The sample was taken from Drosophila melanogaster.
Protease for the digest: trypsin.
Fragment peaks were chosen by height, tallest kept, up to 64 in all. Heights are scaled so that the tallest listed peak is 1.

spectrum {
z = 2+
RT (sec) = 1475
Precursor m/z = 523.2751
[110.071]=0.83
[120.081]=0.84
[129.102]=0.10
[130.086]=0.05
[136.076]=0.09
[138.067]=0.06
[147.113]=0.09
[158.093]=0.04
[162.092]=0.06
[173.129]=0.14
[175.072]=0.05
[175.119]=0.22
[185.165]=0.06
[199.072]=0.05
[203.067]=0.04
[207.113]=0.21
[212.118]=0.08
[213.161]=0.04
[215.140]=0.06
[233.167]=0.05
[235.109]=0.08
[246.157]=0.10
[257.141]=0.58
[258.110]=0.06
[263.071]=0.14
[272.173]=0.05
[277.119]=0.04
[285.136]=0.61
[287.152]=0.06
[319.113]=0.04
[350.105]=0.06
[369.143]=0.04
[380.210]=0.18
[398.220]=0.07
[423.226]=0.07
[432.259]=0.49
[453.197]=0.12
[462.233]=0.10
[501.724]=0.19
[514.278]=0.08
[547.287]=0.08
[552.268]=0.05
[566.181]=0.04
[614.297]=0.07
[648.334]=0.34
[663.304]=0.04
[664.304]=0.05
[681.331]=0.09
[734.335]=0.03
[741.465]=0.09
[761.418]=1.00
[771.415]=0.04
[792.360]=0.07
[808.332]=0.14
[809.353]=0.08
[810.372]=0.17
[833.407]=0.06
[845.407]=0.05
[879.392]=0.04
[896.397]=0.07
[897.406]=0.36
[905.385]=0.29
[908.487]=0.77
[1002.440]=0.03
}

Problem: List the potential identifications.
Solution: HFITDSGIR
Match confidence: 99%

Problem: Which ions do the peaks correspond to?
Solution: immonium H (110.07), immonium F (120.08), y1-NH3+ (158.09), internal DS-CO (175.07), y1+ (175.12), internal DS (203.07), internal IT (215.14), a2+ (257.14), b2+ (285.14), b3-H2O+ (380.21), b3+ (398.22), y4+ (432.26), y5+ (547.29), b5+ (614.30), y6+ (648.33), y7+ (761.42), y8+ (908.49)